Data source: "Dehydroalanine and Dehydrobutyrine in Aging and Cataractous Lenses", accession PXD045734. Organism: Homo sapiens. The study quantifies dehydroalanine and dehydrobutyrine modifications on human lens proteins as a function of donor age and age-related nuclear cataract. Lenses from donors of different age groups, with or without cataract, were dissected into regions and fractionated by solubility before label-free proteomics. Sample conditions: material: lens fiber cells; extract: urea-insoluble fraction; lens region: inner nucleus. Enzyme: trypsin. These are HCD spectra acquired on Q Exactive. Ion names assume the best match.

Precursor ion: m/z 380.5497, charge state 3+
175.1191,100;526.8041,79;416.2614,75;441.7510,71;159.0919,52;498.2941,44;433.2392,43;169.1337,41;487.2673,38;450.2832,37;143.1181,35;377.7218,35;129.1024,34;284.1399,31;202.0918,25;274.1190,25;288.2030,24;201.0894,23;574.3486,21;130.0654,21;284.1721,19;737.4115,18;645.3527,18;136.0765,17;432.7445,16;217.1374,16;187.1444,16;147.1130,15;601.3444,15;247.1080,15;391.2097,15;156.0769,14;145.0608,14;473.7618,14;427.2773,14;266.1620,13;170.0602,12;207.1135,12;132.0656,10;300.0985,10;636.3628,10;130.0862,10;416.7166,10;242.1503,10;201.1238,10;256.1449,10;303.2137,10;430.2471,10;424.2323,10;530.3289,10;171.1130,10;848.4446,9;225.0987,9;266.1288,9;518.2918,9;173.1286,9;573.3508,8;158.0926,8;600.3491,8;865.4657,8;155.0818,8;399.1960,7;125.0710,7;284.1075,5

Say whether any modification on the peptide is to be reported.
No modifications to list.

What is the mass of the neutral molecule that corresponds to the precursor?
1138.627 Da, found by subtracting 1.00728 from the m/z and multiplying the difference by 3.

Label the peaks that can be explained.
mz,ion
175.1191,y1
377.7218,y5++
441.7510,y6++
498.2941,y7++
526.8041,y8++
145.0608,b2
158.0926,y1-NH3
427.2773,y3-NH3
574.3486,y4-NH3
737.4115,y5-NH3
865.4657,y6-NH3
433.2392,y6-NH3++
518.2918,y8-NH3++
136.0765,imm(Y)

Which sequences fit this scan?
SGLQYFLRR [almost certain, 99%]

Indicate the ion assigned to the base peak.
It is y1 at m/z 175.1191: the last residue (R), charge 1+.